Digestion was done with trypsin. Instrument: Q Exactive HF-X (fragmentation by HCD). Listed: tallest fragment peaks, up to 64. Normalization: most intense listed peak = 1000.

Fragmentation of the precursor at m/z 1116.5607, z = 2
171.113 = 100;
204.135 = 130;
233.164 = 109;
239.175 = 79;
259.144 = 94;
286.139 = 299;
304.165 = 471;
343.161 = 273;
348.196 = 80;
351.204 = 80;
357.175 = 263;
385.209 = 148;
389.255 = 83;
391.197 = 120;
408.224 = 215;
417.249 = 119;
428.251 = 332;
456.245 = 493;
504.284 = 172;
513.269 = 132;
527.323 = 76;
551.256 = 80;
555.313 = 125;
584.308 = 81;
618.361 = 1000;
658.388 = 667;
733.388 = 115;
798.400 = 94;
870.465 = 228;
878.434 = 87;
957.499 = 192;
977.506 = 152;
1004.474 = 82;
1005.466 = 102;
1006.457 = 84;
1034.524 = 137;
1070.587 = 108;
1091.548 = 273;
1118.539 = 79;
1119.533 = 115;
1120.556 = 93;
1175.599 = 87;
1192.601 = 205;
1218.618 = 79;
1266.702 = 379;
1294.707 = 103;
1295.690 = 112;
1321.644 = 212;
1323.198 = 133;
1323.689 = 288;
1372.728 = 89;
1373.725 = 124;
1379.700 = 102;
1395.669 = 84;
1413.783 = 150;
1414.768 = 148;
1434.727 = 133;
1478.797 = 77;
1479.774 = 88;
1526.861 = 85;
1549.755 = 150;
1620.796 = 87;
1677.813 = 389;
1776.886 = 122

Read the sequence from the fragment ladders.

In neutral form, the 2+ precursor at m/z 1116.5607 has a mass of 2231.107 Da.

For the y series, read from the C-terminus and start from water plus a proton (19.018):
y2 204.135: +185.117 = possibly G + K
y3 351.204: +147.069 = F
y4 408.224: +57.020 = G
y6 618.361: +210.137 = possibly L/I + P
y7 733.388: +115.027 = D
y9 977.506: +244.118 = possibly F + P, or L/I + M
y10 1034.524: +57.018 = G
y11 1091.548: +57.024 = G
y12 1192.601: +101.053 = T
y13 1321.644: +129.043 = E
y14 1434.727: +113.083 = L/I
y15 1549.755: +115.028 = D
y16 1620.796: +71.041 = A
y17 1677.813: +57.017 = G
y18 1776.886: +99.073 = V
Beyond the last y ion, up to the whole peptide (MH+): 455.23 = residues not identified by this step

b ions: N-terminus first, starting mass one proton (1.007):
b2 171.113: +170.106 = possibly A + V, or G + L/I
b3 286.139: +115.026 = D
b4 343.161: +57.022 = G
b5 456.245: +113.084 = L/I
b6 555.313: +99.068 = V
b ion 798.400: +243.087 = possibly D + Q, or E + N, or G + W

So far the sequence reads [170.106 Da]DGLVGADLETGG[244.118 Da]D[210.137 Da]GF[185.117 Da], with masses in place of the unread parts. L = Leu or Ile.

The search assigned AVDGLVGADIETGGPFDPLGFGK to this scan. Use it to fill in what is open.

Gap 170.106 -> AV (170.106)
Gap 244.118 -> PF (244.121)
Gap 210.137 -> PL (210.137)
Gap 185.117 -> GK (185.116)
Total: 2231.111 Da calculated, 2231.107 Da from the precursor.

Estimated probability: 0.99
Explained peaks: b2 = 171.11; y2 = 204.14; b3 = 286.14; b4 = 343.16; y3 = 351.20; int(GADI) = 357.18; int(VDGL) = 385.21; y4-NH3 = 391.20; y4 = 408.22; a5 = 428.25; b5 = 456.25; y5-NH3 = 504.28; a6 = 527.32; b6 = 555.31; y6 = 618.36; y7 = 733.39; b9 = 798.40; y9 = 977.51; y10 = 1034.52; y11 = 1091.55; y12 = 1192.60; y13 = 1321.64; y14 = 1434.73; y15 = 1549.76; y16 = 1620.80; y17 = 1677.81; y18 = 1776.89